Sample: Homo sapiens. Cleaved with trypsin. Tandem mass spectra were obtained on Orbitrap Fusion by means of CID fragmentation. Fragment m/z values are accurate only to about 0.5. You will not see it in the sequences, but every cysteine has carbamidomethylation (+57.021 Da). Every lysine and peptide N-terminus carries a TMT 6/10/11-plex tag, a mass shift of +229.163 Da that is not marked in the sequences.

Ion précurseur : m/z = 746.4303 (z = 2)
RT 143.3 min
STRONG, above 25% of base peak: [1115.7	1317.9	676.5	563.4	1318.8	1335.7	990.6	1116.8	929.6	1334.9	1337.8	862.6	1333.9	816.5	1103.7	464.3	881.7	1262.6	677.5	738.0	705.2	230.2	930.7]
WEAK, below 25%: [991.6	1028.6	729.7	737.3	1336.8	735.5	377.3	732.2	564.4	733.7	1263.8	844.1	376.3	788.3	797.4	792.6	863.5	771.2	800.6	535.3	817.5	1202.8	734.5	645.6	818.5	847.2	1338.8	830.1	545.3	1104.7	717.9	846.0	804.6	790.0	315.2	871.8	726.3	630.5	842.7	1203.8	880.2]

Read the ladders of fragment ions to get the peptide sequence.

Charge 2+ and m/z 746.4303 put the neutral mass of the precursor at 1490.846 Da.

y series, C-terminal residue first, counted from water plus a proton (19.018):
y 630.5: +611.5 = residues left unassigned
y 816.5: +186.0 = W
y 929.6: +113.1 = L/I
y 1028.6: +99.0 = V
y 1115.7: +87.1 = S
Mass difference, last y ion to MH+: 376.2 = F with the terminal +229.16

In the b series, reading runs from the N-terminus and begins at a proton (1.007):
b1 377.3: +376.3 = F with the terminal +229.16
b2 464.3: +87.0 = S
b3 563.4: +99.1 = V
b4 676.5: +113.1 = L/I
b5 862.6: +186.1 = W
b6 990.6: +128.0 = Q
b7 1103.7: +113.1 = L/I
b8 1202.8: +99.1 = V
b9 1317.9: +115.1 = D
Going from the last b ion to the whole peptide (MH+ minus water): 155.9 = R

The sequence assigned to this spectrum is FSVIWQLVDR, and its computed mass is 1490.845 Da. Caveat: nothing in these steps tells L from I.

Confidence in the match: 99%
Peaks accounted for:
y9 1115.7
b9 1317.9
b4 676.5
b3 563.4
b9 M+1 1318.8
b6 990.6
y9 M+1 1116.8
y7 929.6
b5 862.6
y6 816.5
b7 1103.7
b2 464.3
b4 M+1 677.5
y7 M+1 930.7
b6 M+1 991.6
y8 1028.6
b1 377.3
b3 M+1 564.4
b5 M+1 863.5
a3 535.3
y6 M+1 817.5
b8 1202.8
b3-H2O 545.3
b7 M+1 1104.7
y5 630.5
b8 M+1 1203.8